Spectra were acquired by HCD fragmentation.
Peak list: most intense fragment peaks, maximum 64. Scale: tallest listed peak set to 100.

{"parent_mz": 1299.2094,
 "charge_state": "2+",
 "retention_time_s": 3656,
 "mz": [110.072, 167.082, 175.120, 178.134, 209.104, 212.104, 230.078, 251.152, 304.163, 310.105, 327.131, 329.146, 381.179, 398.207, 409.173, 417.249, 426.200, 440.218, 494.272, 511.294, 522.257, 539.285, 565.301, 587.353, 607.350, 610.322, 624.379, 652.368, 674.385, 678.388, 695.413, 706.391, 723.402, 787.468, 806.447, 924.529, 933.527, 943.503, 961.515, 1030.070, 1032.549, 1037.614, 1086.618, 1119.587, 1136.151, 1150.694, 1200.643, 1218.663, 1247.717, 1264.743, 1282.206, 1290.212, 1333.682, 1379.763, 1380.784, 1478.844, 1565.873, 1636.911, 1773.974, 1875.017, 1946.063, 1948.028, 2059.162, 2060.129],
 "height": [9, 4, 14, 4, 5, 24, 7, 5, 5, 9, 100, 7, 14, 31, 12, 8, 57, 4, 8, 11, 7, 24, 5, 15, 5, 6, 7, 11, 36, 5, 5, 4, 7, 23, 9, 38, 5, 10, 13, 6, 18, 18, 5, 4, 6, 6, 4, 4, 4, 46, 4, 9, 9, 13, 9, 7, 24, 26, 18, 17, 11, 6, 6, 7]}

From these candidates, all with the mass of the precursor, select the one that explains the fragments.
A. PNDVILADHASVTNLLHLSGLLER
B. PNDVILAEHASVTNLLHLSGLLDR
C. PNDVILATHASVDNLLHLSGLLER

Choice C, PNDVILATHASVDNLLHLSGLLER.

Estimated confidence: confident
Fragment ions:
b3 327.131
b4 426.200
y11 1264.743
y8 924.529
y6 674.385
a4 398.207
y15 1636.911
b5 539.285
y14 1565.873
b2 212.104
y7 787.468
b10 1032.549
y9 1037.614
y16 1773.974
y17 1875.017
y5 587.353
y1 175.120
b9 961.515
y12 1379.763
b4-NH3 409.173
y18 1946.063
b6 652.368
b9-H2O 943.503
b13 1333.682
imm(H) 110.072
precursor-H2O^2 1290.212
b8-H2O 806.447
b3-NH3 310.105
y3 417.249
b7 723.402
internal NDV 329.146
b5-NH3 522.257
a6 624.379
y13 1478.844
internal ND 230.078
y21^2 1136.151
y10 1150.694
y19^2 1030.070
internal LH 251.152
y20^2 1086.618
y2 304.163
a7 695.413
internal HA 209.104
b12-H2O 1200.643
b12 1218.663
y11-NH3 1247.717
b11 1119.587